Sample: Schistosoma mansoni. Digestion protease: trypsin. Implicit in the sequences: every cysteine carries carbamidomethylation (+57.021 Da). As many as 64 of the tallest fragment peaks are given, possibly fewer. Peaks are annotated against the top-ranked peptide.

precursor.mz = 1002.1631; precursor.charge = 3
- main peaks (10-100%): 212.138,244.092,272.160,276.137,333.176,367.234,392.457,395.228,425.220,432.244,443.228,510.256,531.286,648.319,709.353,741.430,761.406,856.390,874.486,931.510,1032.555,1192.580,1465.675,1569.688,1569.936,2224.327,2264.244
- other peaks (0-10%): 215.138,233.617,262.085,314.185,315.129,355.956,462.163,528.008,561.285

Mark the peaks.
648.319 -> y6+, 931.510 -> y9+, 709.353 -> b7+, 761.406 -> y7+, 367.234 -> a4+, 1192.580 -> y11+, 395.228 -> b4+, 1032.555 -> y10+, 510.256 -> b5+, 432.244 -> y4+, 1465.675 -> y14+, 276.137 -> internal-M[Oxidation]K, 443.228 -> internal-PPFT, 856.390 -> b8+, 272.160 -> internal-TLG, 333.176 -> y3+, 874.486 -> y8+, 244.092 -> internal-DQ, 462.163 -> internal-DQAM[Oxidation], 561.285 -> y5+, 262.085 -> internal-CT, 315.129 -> internal-DQA, 215.138 -> internal-TL

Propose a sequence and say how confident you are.
1. [Gln->pyro-Glu]-QGLIDQAM[Oxidation]KPPFTLGSECTGIISEVGEK: 99%

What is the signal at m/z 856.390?
m/z 856.390 is identified as b8+, representing the first 8 residues (QGLIDQAM), charge 1+.

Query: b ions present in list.
b4, b5, b7 and b8.

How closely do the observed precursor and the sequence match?
The expected m/z is 1002.1596, making the error +3.5 ppm.

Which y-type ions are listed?
y3, y4, y5, y6, y7, y8, y9, y10, y11 and y14.